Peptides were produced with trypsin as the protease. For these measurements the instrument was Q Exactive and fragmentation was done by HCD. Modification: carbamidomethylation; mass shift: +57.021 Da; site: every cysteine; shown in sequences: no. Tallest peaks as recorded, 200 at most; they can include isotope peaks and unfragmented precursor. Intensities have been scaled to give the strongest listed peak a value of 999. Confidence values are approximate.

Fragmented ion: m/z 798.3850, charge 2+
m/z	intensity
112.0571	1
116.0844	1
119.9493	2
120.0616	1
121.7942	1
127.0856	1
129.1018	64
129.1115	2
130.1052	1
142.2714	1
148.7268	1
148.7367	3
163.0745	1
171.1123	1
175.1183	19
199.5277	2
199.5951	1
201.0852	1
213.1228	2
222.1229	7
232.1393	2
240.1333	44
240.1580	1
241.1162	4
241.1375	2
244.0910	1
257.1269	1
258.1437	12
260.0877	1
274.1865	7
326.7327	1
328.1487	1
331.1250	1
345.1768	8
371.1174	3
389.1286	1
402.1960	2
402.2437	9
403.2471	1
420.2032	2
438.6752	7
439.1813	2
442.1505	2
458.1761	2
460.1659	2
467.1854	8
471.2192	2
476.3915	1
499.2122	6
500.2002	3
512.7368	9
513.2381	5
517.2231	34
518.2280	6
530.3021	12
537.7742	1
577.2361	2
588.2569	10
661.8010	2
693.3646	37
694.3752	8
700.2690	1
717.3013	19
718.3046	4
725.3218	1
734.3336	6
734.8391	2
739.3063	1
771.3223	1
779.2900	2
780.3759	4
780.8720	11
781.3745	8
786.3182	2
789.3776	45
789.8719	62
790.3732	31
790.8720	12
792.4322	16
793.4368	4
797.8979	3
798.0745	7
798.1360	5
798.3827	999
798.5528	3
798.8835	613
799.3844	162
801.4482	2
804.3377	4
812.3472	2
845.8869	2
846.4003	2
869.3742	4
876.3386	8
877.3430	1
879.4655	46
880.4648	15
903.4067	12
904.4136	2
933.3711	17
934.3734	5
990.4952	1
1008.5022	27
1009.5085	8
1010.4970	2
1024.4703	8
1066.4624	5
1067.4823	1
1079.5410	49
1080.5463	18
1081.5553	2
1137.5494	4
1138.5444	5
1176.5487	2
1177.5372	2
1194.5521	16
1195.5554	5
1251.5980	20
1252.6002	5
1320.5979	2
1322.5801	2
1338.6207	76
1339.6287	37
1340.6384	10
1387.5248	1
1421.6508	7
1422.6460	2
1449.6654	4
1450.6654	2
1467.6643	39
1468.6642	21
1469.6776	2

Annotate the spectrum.
- 175.1183: y_1+ +R
- 274.1865: y_2+ +V
- 402.2437: y_3+ +Q
- 530.3021: y_4+ +Q
- 693.3646: y_5+ +Y
- 792.4322: y_6+ +V
- 879.4655: y_7+ +S
- 1008.5022: y_8+ +E
- 1079.5410: y_9+ +A
- 1251.5980: y_11+ +GD
- 1338.6207: y_12+ +S
- 1467.6643: y_13+ +E
- 734.3336: y_13++
- 258.1437: b_2+ +KE
- 345.1768: b_3+ +S
- 402.1960: b_4+ +G
- 517.2231: b_5+ +D
- 588.2569: b_6+ +A
- 717.3013: b_7+ +E
- 804.3377: b_8+ +S
- 903.4067: b_9+ +V
- 1066.4624: b_10+ +Y
- 1322.5801: b_12+ +QQ
- 1421.6508: b_13+ +V
- 990.4952: y_8-H2O+
- 1176.5487: y_10-H2O+
- 1177.5372: y_10-NH3+
- 1449.6654: y_13-H2O+
- 240.1333: b_2-H2O+
- 241.1162: b_2-NH3+
- 328.1487: b_3-NH3+
- 499.2122: b_5-H2O+
- 500.2002: b_5-NH3+
- 700.2690: b_7-NH3+
- 786.3182: b_8-H2O+
- 789.3776: precursor-H2O++
- 789.8719: precursor-NH3++
- 798.3827: precursor++
- 201.0852: int AE
- 244.0910: int GDA
- 260.0877: int SGD
- 331.1250: int SGDA
- 389.1286: int ESGD
- 129.1115: imm. R
- 241.1375: b_2-H2O+ 13C
- 403.2471: y_3+ 13C
- 518.2280: b_5+ 13C
- 718.3046: b_7+ 13C
- 734.8391: y_13++ 13C
- 790.3732: precursor-NH3++ 13C
- 790.8720: precursor-NH3++ 13C2
- 793.4368: y_6+ 13C
- 798.8835: precursor++ 13C
- 799.3844: precursor++ 13C2
- 880.4648: y_7+ 13C
- 904.4136: b_9+ 13C
- 1009.5085: y_8+ 13C
- 1080.5463: y_9+ 13C
- 1081.5553: y_9+ 13C2
- 1252.6002: y_11+ 13C
- 1339.6287: y_12+ 13C
- 1340.6384: y_12+ 13C2
- 1422.6460: b_13+ 13C
- 1450.6654: y_13-H2O+ 13C
- 1468.6642: y_13+ 13C
- 1469.6776: y_13+ 13C2

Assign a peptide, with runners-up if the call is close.
KESGDAESVYQQVR (99%)

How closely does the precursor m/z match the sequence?
Taking 798.3866 as the calculated m/z, the error equals -2.0 ppm.

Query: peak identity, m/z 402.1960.
You are looking at b_4+ at m/z 402.1960, which corresponds to the first 4 residues (KESG), charge 1+.

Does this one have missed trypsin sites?
1 in total, after K1.